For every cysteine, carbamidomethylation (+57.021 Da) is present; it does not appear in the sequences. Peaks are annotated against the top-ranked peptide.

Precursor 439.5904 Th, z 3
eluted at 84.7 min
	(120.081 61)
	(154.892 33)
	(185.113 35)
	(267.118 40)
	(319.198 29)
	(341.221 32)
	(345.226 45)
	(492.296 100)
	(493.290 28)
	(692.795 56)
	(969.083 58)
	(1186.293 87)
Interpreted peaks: y3 +AVR = 345.226, y4 +F = 492.296, b3 +IVQ = 341.221, F immonium = 120.081
Top hit: IVQLEELFAVR
ID confidence: fairly high
Modifications: none | Formula: C61H101N15O17 | Monoisotopic mass: 1315.7500 Da | Error: -0.5 ppm | Share of listed intensity explained: 39% | From protein: Male fertility factor kl5 (kl-5, Q5LJN5) | Protein's organism: Drosophila melanogaster | Neutral mass: 1315.749 Da | Stretches of unproven order: I1-Q3, L4-L7, A9-R11

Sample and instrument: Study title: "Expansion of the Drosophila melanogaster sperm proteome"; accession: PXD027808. The material is from Drosophila melanogaster. Experimental condition: strain: w1118; material: sperm from seminal vesicles; time: 7 days old; medium: cornmeal medium. Protease used: trypsin. Acquisition instrument: Q Exactive.